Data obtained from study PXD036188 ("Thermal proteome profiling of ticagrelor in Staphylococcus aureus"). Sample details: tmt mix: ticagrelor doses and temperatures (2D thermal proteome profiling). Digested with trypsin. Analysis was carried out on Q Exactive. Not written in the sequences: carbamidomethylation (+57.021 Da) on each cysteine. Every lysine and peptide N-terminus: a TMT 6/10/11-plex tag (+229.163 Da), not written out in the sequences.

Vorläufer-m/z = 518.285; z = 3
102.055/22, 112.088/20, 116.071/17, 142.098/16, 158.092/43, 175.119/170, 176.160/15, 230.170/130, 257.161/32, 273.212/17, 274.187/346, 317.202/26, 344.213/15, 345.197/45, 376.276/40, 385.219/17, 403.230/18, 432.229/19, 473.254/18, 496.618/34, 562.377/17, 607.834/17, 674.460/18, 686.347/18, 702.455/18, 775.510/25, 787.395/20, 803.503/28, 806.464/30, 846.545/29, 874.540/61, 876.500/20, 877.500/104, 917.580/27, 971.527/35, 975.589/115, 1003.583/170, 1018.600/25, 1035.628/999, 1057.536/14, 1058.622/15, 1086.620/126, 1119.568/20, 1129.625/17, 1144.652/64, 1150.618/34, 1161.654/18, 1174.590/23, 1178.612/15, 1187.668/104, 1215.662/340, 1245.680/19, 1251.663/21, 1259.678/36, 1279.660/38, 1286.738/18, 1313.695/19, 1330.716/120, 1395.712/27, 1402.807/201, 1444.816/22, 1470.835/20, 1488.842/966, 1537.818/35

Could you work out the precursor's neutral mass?
1551.833 Da, obtained as 3 × (m/z − 1.00728).

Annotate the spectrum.
274.19  y2
1215.66  b7-CH4SO
175.12  y1
1003.58  b5
230.17  tag ion
1086.62  b6-CH4SO
975.59  a5
1144.65  y8-CH4SO
874.54  b4
345.20  b1
158.09  y1-NH3
1279.66  b7
1150.62  b6
257.16  y2-NH3
846.55  a4
803.50  b3
317.20  a1
775.51  a3
102.06  Imm-E
1251.66  a7
112.09  Imm-R-NH3
787.40  y7-CH4SO
403.23  y3
674.46  a2
686.35  y6-CH4SO
702.46  b2
385.22  y3-H2O

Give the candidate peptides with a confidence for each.
DKTAEM(+15.99)EVR
Probability correct: 99%

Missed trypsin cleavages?
missed=1; after K2.